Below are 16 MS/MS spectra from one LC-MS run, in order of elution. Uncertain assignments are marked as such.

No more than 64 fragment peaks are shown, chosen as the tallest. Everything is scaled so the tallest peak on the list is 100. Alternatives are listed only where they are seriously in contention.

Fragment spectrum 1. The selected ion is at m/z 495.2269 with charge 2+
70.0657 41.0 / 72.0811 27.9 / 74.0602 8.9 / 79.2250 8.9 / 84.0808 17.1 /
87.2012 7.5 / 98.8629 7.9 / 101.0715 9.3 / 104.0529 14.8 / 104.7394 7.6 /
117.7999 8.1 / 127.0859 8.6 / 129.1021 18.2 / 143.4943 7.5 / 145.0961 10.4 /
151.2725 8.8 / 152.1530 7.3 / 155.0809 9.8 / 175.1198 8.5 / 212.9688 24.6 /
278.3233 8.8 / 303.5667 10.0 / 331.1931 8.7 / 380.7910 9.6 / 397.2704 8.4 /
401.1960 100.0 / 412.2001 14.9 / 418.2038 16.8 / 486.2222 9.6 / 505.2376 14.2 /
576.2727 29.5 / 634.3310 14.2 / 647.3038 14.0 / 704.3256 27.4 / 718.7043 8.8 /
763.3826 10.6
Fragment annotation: 175.1198 -> y1 | 418.2038 -> y4 | 505.2376 -> y5 | 576.2727 -> y6 | 647.3038 -> y7 | 704.3256 -> y8 | 401.1960 -> y9++ | 486.2222 -> precursor-H2O++ | 127.0859 -> internal-GP-CO | 155.0809 -> internal-GP | 70.0657 -> imm(P) | 104.0529 -> imm(M)
Leading candidate: MGPGAASGGER (secure)
Bonds covered: 7 of 10

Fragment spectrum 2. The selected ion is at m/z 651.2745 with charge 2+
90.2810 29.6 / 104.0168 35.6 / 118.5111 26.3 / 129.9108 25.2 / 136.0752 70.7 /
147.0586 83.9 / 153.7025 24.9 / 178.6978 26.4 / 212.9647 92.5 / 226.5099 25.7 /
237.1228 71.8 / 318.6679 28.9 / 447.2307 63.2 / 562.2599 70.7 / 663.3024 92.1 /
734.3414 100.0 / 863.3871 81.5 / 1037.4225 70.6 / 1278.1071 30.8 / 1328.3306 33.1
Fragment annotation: 447.2307 -> y5 | 562.2599 -> y6 | 663.3024 -> y7 | 734.3414 -> y8 | 863.3871 -> y9 | 1037.4225 -> y10 | 237.1228 -> a2 | 136.0752 -> imm(Y)
Leading candidate: YTC[Propionamide]EATN[Deamidated]GSGAR (secure)
Bonds covered: 6 of 11
Protein's organism: Bos taurus

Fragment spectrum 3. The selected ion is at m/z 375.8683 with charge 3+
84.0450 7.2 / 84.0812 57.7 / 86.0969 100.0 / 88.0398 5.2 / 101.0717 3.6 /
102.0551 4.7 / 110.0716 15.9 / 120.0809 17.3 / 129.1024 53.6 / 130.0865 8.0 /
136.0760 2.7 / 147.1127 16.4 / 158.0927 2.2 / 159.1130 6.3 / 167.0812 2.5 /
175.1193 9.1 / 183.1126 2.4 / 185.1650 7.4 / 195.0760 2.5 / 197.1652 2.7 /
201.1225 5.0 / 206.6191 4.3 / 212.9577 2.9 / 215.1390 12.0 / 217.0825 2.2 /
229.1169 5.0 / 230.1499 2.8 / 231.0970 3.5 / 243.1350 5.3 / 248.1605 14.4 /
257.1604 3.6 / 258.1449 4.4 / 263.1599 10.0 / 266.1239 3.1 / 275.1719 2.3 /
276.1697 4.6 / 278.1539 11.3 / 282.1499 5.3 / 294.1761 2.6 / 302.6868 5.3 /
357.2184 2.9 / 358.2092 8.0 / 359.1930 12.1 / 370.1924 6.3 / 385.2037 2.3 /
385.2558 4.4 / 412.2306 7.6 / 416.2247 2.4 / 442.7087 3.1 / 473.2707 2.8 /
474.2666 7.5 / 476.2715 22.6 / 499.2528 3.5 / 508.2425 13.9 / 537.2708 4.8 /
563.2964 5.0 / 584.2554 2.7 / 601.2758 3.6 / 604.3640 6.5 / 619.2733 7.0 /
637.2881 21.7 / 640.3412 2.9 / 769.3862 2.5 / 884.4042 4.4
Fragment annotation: 147.1127 -> y1 | 275.1719 -> y2 | 412.2306 -> y3 | 206.6191 -> y3++ | 263.1599 -> y4++ | 640.3412 -> y5 | 769.3862 -> y6 | 884.4042 -> y7 | 442.7087 -> y7++ | 499.2528 -> y8++ | 357.2184 -> b3 | 601.2758 -> b5 | 129.1024 -> y1-H2O | 130.0865 -> y1-NH3 | 257.1604 -> y2-H2O | 258.1449 -> y2-NH3 | 584.2554 -> b5-NH3 | 370.1924 -> precursor-NH3+++ | 563.2964 -> precursor++ | 84.0450 -> imm(E-H2O) | 84.0812 -> imm(K-NH3) | 86.0969 -> imm(L/I) | 88.0398 -> imm(D) | 101.0717 -> imm(Q) | 102.0551 -> imm(E) | 110.0716 -> imm(H)
Leading candidate: KLDEDLHQK (secure)
Bonds covered: 8 of 8
Protein's organism: Bos taurus

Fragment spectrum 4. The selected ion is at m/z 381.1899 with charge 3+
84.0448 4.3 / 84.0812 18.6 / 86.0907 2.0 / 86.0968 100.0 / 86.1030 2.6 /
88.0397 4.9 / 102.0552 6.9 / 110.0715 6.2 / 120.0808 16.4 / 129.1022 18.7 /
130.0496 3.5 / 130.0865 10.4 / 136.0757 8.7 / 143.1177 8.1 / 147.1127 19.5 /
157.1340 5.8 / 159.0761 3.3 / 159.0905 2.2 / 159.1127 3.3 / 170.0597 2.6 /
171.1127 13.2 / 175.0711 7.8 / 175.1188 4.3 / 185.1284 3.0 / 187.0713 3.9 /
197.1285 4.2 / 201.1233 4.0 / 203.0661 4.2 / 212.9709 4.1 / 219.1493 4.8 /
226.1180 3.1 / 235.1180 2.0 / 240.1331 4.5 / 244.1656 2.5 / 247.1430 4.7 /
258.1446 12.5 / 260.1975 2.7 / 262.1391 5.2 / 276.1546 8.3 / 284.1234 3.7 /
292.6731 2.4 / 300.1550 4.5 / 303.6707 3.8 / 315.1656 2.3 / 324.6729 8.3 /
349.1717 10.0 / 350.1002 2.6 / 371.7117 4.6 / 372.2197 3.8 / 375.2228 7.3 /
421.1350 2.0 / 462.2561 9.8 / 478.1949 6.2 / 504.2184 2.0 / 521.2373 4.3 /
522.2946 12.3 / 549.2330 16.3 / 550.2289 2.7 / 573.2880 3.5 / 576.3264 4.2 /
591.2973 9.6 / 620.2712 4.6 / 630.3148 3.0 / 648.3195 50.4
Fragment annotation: 147.1127 -> y1 | 276.1546 -> y2 | 375.2228 -> y3 | 522.2946 -> y4 | 258.1446 -> b2 | 315.1656 -> b3 | 478.1949 -> b4 | 549.2330 -> b5 | 620.2712 -> b6 | 129.1022 -> y1-H2O | 130.0865 -> y1-NH3 | 240.1331 -> b2-H2O | 521.2373 -> a5 | 350.1002 -> internal-EGM[Dioxidation] | 421.1350 -> internal-EGM[Dioxidation]A | 84.0448 -> imm(E-H2O) | 84.0812 -> imm(K-NH3) | 102.0552 -> imm(E) | 120.0808 -> imm(F)
Leading candidate: KEGM[Dioxidation]AAFVEK (probable)
Bonds covered: 8 of 9
Protein's organism: Bos taurus

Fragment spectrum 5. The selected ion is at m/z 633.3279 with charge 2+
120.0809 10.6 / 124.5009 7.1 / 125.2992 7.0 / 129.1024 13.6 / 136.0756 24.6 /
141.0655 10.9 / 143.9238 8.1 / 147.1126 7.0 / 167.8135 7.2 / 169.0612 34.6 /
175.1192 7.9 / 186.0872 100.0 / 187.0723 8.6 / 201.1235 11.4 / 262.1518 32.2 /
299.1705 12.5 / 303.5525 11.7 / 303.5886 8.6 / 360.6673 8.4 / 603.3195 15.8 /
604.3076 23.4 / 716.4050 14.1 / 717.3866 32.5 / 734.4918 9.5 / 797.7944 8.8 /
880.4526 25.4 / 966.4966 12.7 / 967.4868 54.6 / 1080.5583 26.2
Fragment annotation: 175.1192 -> y1 | 262.1518 -> y2 | 604.3076 -> y5 | 717.3866 -> y6 | 880.4526 -> y7 | 967.4868 -> y8 | 1080.5583 -> y9 | 186.0872 -> b2 | 299.1705 -> b3 | 169.0612 -> b2-NH3 | 201.1235 -> internal-IS | 136.0756 -> imm(Y)
Leading candidate: GQISYINLN[Deamidated]SR (favoured) / GQISYIN[Deamidated]LNSR (outside chance)
Protein's organism: Bos taurus

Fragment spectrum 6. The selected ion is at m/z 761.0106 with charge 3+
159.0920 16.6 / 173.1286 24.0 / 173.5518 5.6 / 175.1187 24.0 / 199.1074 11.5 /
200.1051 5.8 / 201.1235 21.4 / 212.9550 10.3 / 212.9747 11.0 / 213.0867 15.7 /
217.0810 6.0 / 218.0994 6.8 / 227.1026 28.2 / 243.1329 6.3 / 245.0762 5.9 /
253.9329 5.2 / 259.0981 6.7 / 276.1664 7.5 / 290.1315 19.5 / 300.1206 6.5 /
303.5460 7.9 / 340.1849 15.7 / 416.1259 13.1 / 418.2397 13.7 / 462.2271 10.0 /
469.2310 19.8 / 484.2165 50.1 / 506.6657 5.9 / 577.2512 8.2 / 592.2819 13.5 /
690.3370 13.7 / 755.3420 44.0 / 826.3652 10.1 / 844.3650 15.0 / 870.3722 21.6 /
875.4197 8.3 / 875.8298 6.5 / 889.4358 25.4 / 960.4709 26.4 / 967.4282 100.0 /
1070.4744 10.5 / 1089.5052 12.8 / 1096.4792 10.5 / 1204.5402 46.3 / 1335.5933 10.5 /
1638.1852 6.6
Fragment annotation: 175.1187 -> y1 | 418.2397 -> y4 | 592.2819 -> y5 | 755.3420 -> y6 | 870.3722 -> y7 | 967.4282 -> y8 | 484.2165 -> y8++ | 1096.4792 -> y9 | 201.1235 -> b2 | 844.3650 -> b9 | 1070.4744 -> b11 | 826.3652 -> b9-H2O | 173.1286 -> a2 | 199.1074 -> internal-PE-CO | 213.0867 -> internal-PD | 217.0810 -> internal-DE-CO | 227.1026 -> internal-PE | 243.1329 -> internal-EL | 245.0762 -> internal-DE | 340.1849 -> internal-PEL | 469.2310 -> internal-PELE
Leading candidate: SLAADEEGAPELEPDYC[Propionamide]TAAR via the M+2 peak (secure)
Bonds covered: 10 of 20
Protein's organism: Bos taurus

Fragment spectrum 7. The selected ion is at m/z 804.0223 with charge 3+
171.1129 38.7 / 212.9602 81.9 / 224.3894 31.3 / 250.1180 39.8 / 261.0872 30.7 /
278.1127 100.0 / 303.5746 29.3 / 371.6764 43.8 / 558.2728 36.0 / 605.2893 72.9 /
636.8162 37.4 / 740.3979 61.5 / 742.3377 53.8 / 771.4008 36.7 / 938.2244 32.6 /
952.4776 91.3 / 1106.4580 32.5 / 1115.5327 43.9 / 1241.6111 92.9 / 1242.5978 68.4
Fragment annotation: 605.2893 -> y5 | 742.3377 -> y6 | 371.6764 -> y6++ | 952.4776 -> y8 | 1115.5327 -> y9 | 558.2728 -> y9++ | 1106.4580 -> y18++ | 171.1129 -> a2
Leading candidate: PTM[Oxidation]ADELYDQDYPIHSVEDR (probable)
Bonds covered: 5 of 19

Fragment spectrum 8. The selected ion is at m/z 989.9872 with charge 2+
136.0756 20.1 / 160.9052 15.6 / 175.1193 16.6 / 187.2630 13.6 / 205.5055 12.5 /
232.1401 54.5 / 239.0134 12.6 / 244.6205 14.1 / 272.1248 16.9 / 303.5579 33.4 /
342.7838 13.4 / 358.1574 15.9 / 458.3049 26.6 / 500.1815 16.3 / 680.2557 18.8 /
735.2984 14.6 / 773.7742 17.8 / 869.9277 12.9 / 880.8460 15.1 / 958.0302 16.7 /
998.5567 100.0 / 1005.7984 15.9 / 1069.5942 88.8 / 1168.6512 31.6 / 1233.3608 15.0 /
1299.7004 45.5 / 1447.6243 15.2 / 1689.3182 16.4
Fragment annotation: 175.1193 -> y1 | 458.3049 -> y4 | 998.5567 -> y10 | 1069.5942 -> y11 | 1168.6512 -> y12 | 1299.7004 -> y13 | 272.1248 -> b3 | 500.1815 -> b5-NH3 | 136.0756 -> imm(Y)
Leading candidate: PSSMNYMVAPITGGDIGIR (probable)
Bonds covered: 7 of 18
Protein's organism: Bos taurus

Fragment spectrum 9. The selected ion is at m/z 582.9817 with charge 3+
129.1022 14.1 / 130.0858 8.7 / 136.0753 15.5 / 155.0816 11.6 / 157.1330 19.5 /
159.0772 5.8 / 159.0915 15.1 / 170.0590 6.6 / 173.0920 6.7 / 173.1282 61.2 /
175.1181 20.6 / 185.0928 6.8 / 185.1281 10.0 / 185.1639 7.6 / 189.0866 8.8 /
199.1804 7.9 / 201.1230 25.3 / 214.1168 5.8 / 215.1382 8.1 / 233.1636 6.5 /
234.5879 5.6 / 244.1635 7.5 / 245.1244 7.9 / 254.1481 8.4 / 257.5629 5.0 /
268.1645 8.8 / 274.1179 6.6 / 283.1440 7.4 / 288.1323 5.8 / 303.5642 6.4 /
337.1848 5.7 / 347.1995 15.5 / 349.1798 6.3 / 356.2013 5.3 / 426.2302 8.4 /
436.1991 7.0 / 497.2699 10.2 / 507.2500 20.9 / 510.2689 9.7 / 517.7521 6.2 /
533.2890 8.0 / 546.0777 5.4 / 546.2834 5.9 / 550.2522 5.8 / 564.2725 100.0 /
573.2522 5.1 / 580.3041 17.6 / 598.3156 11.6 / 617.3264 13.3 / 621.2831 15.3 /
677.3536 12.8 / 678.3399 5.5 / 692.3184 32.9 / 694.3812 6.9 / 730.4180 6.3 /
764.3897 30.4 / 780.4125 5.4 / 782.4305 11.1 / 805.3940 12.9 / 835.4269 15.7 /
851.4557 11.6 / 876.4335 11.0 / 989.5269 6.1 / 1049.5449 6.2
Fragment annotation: 175.1181 -> y1 | 349.1798 -> y3 | 507.2500 -> y5 | 564.2725 -> y6 | 677.3536 -> y7 | 764.3897 -> y8 | 835.4269 -> y9 | 1049.5449 -> y11 | 201.1230 -> b2 | 245.1244 -> y2-NH3 | 337.1848 -> b4-H2O | 780.4125 -> b9-H2O | 173.1282 -> a2 | 268.1645 -> internal-LPG | 426.2302 -> internal-PGLSA | 497.2699 -> internal-PGLSAA
Leading candidate: SLPGLSAATLASLGGTSSR via the M+1 peak (secure)
Bonds covered: 9 of 18
Protein's organism: Bos taurus

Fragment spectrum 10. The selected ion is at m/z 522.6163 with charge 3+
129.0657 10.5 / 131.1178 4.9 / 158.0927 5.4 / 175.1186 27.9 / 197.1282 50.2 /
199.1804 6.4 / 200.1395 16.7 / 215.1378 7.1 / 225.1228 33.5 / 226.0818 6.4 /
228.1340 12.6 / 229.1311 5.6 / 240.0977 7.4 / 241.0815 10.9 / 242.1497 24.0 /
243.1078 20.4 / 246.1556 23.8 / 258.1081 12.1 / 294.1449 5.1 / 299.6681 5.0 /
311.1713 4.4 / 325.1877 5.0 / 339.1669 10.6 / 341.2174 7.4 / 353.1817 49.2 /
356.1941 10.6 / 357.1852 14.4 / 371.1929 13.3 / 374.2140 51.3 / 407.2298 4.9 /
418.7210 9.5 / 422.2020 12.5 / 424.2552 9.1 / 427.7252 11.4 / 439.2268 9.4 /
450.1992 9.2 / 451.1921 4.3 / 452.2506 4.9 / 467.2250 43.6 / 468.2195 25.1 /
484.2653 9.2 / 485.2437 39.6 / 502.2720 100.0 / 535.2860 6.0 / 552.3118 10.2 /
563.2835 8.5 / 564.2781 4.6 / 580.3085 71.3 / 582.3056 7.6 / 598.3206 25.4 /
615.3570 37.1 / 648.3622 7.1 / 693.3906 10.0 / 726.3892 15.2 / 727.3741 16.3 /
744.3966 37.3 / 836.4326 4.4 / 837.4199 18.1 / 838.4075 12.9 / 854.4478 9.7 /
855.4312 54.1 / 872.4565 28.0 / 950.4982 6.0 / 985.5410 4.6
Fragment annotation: nothing assigned
Leading candidate: no confident match

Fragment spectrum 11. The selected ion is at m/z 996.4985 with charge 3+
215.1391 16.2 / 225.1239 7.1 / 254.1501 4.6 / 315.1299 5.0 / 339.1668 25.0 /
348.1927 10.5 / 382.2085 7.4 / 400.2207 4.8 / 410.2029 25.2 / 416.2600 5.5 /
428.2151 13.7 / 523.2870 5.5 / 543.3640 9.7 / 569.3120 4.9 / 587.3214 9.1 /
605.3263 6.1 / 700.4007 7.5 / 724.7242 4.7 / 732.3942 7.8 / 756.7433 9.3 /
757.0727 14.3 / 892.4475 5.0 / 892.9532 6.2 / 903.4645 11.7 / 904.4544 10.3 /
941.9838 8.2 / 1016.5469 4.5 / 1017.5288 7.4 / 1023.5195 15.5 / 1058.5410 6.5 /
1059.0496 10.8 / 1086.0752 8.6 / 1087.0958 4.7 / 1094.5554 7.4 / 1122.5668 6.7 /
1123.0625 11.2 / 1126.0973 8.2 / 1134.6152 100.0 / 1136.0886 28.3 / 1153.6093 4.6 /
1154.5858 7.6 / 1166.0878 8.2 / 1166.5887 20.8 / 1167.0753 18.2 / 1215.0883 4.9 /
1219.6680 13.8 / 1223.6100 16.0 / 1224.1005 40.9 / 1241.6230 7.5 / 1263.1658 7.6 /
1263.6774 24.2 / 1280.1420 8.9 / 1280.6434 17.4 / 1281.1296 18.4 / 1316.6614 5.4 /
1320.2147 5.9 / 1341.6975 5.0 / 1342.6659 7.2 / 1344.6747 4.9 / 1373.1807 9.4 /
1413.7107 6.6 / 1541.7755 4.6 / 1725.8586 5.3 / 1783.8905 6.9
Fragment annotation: 416.2600 -> y4 | 732.3942 -> y7 | 904.4544 -> y9 | 1017.5288 -> y10 | 1154.5858 -> y11 | 1241.6230 -> y12 | 1342.6659 -> y13 | 1413.7107 -> y14 | 1541.7755 -> y15 | 1783.8905 -> y17 | 892.4475 -> y17++ | 941.9838 -> y18++ | 1023.5195 -> y19++ | 1059.0496 -> y20++ | 1094.5554 -> y21++ | 1123.0625 -> y22++ | 1166.5887 -> y23++ | 1224.1005 -> y24++ | 1280.6434 -> y25++ | 1344.6747 -> y27++ | 1373.1807 -> y28++ | 428.2151 -> b5 | 1223.6100 -> y12-H2O | 1215.0883 -> y24-H2O++ | 225.1239 -> b2-H2O | 339.1668 -> b4-H2O | 410.2029 -> b5-H2O | 523.2870 -> b6-H2O | 215.1391 -> a2 | 400.2207 -> a5 | 892.9532 -> y17++ isotope
Leading candidate: ELGGAIDSGAAYVLEQATSHIGN[Deamidated]STQAAVR (favoured)

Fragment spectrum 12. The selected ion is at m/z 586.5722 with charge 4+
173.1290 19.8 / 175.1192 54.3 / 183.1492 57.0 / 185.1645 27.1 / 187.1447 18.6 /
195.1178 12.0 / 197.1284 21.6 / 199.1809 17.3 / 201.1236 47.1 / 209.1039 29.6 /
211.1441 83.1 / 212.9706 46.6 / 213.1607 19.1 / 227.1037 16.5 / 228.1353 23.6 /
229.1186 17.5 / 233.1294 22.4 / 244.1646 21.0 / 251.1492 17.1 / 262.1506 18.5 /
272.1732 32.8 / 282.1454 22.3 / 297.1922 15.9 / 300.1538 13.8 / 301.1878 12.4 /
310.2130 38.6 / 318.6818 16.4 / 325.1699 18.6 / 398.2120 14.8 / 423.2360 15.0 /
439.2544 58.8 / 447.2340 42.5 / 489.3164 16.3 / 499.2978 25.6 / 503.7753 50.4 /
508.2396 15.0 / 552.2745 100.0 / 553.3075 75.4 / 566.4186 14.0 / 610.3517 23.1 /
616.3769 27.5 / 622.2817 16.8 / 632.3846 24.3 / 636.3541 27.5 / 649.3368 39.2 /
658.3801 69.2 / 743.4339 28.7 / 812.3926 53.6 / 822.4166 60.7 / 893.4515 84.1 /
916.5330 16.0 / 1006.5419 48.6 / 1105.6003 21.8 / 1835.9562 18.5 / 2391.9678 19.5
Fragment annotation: 175.1192 -> y1 | 272.1732 -> y2 | 499.2978 -> y4 | 822.4166 -> y7 | 893.4515 -> y8 | 447.2340 -> y8++ | 1006.5419 -> y9 | 503.7753 -> y9++ | 1105.6003 -> y10 | 553.3075 -> y10++ | 658.3801 -> y12++ | 439.2544 -> y12+++ | 636.3541 -> b6 | 318.6818 -> b6++ | 310.2130 -> internal-PLV | 423.2360 -> internal-AHTL
Leading candidate: GRAHTLEPYPLVIAGEHNIPR via the M+3 peak (probable)
Bonds covered: 9 of 20
Protein's organism: Bos taurus

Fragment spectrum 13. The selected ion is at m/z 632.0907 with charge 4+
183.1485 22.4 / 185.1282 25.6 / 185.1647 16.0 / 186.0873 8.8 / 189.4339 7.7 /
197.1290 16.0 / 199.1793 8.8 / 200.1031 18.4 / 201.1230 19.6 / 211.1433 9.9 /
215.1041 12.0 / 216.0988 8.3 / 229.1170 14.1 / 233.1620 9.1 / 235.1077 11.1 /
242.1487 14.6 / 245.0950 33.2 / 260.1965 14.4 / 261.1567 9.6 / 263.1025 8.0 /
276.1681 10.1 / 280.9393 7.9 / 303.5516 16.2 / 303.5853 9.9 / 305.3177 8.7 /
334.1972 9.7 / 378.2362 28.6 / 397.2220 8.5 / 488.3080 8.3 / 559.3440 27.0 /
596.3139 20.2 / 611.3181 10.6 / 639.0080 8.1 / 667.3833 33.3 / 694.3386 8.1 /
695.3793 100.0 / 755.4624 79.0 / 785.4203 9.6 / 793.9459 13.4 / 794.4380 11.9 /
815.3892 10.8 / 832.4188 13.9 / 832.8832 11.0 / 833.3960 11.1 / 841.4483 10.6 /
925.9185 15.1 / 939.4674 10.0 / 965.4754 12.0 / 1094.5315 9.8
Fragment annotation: 260.1965 -> y2 | 488.3080 -> y4 | 559.3440 -> y5 | 755.4624 -> y7 | 378.2362 -> y7++ | 793.9459 -> y14++ | 596.3139 -> b6 | 695.3793 -> b7 | 939.4674 -> b9 | 785.4203 -> y14-NH3++ | 667.3833 -> a7
Leading candidate: LGRPDGVPM[Oxidation]PDKYSLQPVAVELK (probable)
Bonds covered: 7 of 22

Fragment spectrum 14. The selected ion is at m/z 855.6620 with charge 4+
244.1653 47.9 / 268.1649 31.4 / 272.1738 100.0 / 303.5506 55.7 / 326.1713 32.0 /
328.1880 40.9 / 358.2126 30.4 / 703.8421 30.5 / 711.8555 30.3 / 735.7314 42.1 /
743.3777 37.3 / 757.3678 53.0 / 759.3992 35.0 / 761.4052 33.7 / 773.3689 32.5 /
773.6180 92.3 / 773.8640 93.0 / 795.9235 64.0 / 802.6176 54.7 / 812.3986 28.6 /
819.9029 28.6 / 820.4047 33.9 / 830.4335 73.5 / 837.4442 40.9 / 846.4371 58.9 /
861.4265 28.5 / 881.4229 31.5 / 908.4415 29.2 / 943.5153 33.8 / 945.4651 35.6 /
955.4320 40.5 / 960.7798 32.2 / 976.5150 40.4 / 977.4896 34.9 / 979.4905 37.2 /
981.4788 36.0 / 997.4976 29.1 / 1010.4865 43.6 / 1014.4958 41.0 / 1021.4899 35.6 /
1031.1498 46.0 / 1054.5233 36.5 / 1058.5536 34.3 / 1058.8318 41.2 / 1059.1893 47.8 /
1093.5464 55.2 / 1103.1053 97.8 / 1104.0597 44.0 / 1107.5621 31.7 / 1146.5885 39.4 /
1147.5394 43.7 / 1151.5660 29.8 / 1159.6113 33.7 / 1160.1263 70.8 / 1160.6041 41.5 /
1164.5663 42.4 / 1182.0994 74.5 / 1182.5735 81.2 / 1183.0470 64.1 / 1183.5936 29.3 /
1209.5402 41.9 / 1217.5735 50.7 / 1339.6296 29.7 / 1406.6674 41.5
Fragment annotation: 272.1738 -> y2 | 908.4415 -> y7 | 979.4905 -> y8 | 1093.5464 -> y9 | 1164.5663 -> y10 | 812.3986 -> y14++ | 945.4651 -> y16++ | 1217.5735 -> y21++ | 960.7798 -> y25+++ | 773.3689 -> y27++++ | 328.1880 -> b3 | 761.4052 -> y6-H2O | 1146.5885 -> y10-H2O | 1147.5394 -> y10-NH3 | 773.6180 -> y27++++ isotope | 773.8640 -> y27++++ 2nd isotope
Leading candidate: LVDPLGEM[Oxidation]LAASWEEHATC[Propionamide]LANAEEQHLPR via the M+2 peak (favoured) / LVDP[Oxidation]LGEMLAASWEEHATC[Propionamide]LANAEEQHLPR via the M+2 peak (outside chance)
Protein's organism: Bos taurus

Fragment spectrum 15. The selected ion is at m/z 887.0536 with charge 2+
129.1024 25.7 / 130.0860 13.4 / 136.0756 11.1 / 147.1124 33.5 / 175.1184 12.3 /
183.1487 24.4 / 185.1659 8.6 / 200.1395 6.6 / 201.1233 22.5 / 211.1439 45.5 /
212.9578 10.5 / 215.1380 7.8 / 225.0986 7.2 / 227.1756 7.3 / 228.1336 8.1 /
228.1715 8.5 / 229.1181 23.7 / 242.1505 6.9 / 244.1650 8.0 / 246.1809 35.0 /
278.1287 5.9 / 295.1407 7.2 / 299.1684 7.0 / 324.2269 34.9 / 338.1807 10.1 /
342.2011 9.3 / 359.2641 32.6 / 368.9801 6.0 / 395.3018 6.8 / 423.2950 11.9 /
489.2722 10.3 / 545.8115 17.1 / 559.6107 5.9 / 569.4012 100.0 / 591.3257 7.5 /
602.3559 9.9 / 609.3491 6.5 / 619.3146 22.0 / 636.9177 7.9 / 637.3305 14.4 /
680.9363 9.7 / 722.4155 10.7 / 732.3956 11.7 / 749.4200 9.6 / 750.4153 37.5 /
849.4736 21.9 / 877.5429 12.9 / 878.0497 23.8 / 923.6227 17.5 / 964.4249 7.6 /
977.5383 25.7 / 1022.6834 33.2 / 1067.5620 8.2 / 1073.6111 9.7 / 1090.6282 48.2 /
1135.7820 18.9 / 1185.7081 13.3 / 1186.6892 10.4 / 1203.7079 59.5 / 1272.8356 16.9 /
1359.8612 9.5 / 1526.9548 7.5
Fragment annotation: 147.1124 -> y1 | 246.1809 -> y2 | 359.2641 -> y3 | 569.4012 -> y5 | 923.6227 -> y8 | 1022.6834 -> y9 | 1135.7820 -> y10 | 1272.8356 -> y11 | 636.9177 -> y11++ | 1359.8612 -> y12 | 229.1181 -> b2 | 342.2011 -> b3 | 637.3305 -> b6 | 750.4153 -> b7 | 849.4736 -> b8 | 977.5383 -> b9 | 489.2722 -> b9++ | 1090.6282 -> b10 | 545.8115 -> b10++ | 1203.7079 -> b11 | 602.3559 -> b11++ | 129.1024 -> y1-H2O | 130.0860 -> y1-NH3 | 228.1715 -> y2-H2O | 619.3146 -> b6-H2O | 732.3956 -> b7-H2O | 1073.6111 -> b10-NH3 | 1185.7081 -> b11-H2O | 1186.6892 -> b11-NH3 | 201.1233 -> a2 | 722.4155 -> a7 | 877.5429 -> precursor-H2O++ | 878.0497 -> precursor-NH3++ | 183.1487 -> internal-IP-CO | 200.1395 -> internal-VQ-CO | 211.1439 -> internal-IP | 225.0986 -> internal-SH | 227.1756 -> internal-LI | 228.1336 -> internal-VQ | 242.1505 -> internal-QL | 324.2269 -> internal-LIP | 338.1807 -> internal-SHL | 423.2950 -> internal-PILV
Leading candidate: EVLASHLVQLIPILVK via the M+1 peak (secure)
Bonds covered: 13 of 15
Protein's organism: Bos taurus

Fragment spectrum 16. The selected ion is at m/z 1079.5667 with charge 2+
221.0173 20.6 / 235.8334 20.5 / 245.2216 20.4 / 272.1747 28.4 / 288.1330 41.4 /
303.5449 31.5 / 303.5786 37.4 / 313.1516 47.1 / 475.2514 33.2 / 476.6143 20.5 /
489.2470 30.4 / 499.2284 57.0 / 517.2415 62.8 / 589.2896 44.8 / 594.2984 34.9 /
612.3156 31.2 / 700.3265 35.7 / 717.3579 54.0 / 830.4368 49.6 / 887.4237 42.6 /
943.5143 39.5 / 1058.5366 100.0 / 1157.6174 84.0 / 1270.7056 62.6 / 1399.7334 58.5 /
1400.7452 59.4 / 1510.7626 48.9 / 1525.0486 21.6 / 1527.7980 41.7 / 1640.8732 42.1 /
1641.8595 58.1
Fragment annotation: 475.2514 -> y5 | 589.2896 -> y6 | 717.3579 -> y7 | 830.4368 -> y8 | 943.5143 -> y9 | 1058.5366 -> y10 | 1157.6174 -> y11 | 1270.7056 -> y12 | 1399.7334 -> y13 | 1527.7980 -> y14 | 1640.8732 -> y15 | 517.2415 -> b5 | 887.4237 -> b8 | 700.3265 -> y7-NH3 | 1510.7626 -> y14-NH3 | 313.1516 -> b4-H2O | 499.2284 -> b5-H2O | 612.3156 -> b6-H2O | 489.2470 -> a5 | 288.1330 -> internal-TW | 1400.7452 -> y13 isotope
Leading candidate: AGTTWIQEIVDLIQNGGDVK via the M+1 peak (secure)
Bonds covered: 11 of 19
Protein's organism: Bos taurus

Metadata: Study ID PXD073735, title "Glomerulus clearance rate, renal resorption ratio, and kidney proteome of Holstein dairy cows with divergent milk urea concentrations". The sample originates from Bos taurus. Sample details: strain: German Holstein; material: kidney cortex and medulla; medium: total mixed ration, 15% crude protein. Proteolytic enzyme: trypsin. Recorded on Q Exactive HF.